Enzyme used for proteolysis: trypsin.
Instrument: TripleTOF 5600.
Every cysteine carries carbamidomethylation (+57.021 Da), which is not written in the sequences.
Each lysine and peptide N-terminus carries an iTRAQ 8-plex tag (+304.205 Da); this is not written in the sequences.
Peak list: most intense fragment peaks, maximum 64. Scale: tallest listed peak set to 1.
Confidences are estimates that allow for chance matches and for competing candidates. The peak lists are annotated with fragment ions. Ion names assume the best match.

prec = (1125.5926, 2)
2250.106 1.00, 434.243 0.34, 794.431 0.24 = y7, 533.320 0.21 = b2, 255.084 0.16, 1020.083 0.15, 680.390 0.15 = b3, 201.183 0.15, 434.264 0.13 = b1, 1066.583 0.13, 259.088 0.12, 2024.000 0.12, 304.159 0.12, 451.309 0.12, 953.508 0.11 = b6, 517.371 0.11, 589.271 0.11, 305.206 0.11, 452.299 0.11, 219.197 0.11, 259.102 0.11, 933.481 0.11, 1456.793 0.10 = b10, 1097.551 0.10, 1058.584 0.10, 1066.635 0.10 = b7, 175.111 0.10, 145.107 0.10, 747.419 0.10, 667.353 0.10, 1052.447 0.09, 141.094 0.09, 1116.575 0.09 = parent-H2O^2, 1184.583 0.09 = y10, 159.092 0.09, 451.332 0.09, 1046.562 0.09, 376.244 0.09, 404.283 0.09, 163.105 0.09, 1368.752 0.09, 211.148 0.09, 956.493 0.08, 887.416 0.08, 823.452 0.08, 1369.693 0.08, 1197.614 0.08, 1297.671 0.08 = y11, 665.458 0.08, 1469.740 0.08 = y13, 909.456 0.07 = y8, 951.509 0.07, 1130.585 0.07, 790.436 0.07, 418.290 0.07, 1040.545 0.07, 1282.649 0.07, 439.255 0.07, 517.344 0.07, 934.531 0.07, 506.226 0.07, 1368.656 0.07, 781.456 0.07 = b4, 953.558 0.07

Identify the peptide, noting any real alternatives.
1. EVFTTAIQFDYNTIAGR [very strong]

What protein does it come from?
DNA gyrase subunit B (Ahy_A06g026900, A0A445CM04), residues 856 to 872 (shared; other genes: 1).

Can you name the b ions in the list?
b1, b2, b3, b4, b6, b7 and b10.